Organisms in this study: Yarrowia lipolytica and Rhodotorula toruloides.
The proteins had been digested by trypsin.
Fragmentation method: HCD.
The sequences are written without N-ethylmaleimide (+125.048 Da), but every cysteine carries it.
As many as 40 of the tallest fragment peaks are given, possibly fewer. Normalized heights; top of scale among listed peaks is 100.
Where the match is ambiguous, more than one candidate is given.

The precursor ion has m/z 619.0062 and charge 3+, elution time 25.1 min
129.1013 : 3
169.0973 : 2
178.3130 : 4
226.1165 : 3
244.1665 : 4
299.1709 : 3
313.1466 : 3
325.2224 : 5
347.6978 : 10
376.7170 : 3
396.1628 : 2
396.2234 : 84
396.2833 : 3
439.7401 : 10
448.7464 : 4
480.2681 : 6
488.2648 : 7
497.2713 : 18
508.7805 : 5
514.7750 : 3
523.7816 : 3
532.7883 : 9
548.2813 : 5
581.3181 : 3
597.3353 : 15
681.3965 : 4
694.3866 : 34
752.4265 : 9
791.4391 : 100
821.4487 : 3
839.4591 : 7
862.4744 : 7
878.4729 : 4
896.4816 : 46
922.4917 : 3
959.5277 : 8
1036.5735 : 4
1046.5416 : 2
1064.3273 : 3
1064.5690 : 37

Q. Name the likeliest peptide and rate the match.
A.
* KPVPSTAASGPAPPPQQPK (confidence 99%)

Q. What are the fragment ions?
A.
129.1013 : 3 [y1-H2O]
169.0973 : 2 [int. PA]
178.3130 : 4 [?]
226.1165 : 3 [int. PQ]
244.1665 : 4 [y2]
299.1709 : 3 [y5 2+]
313.1466 : 3 [?]
325.2224 : 5 [b3]
347.6978 : 10 [y6 2+]
376.7170 : 3 [b8 2+]
396.1628 : 2 [?]
396.2234 : 84 [y7 2+]
396.2833 : 3 [?]
439.7401 : 10 [b10-H2O 2+]
448.7464 : 4 [b10 2+]
480.2681 : 6 [y9 2+]
488.2648 : 7 [b11-H2O 2+]
497.2713 : 18 [b11 2+]
508.7805 : 5 [y10 2+]
514.7750 : 3 [?]
523.7816 : 3 [b12-H2O 2+]
532.7883 : 9 [b12 2+]
548.2813 : 5 [int. PPPQQ]
581.3181 : 3 [b13 2+]
597.3353 : 15 [y5]
681.3965 : 4 [b7]
694.3866 : 34 [y6]
752.4265 : 9 [b8]
791.4391 : 100 [y7]
821.4487 : 3 [b9-H2O]
839.4591 : 7 [b9]
862.4744 : 7 [y8]
878.4729 : 4 [b10-H2O]
896.4816 : 46 [b10]
922.4917 : 3 [?]
959.5277 : 8 [y9]
1036.5735 : 4 [a12]
1046.5416 : 2 [?]
1064.3273 : 3 [?]
1064.5690 : 37 [b12]

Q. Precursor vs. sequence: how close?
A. The mass error is -1.7 ppm, as the calculated m/z is 619.0073.

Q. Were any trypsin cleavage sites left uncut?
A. Missed cleavages: none.

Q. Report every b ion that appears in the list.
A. b3, b7, b8, b9, b10, b11, b12 and b13.

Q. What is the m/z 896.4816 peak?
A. m/z 896.4816 is due to b10, that is, the first 10 residues (KPVPSTAASG), charge 1+.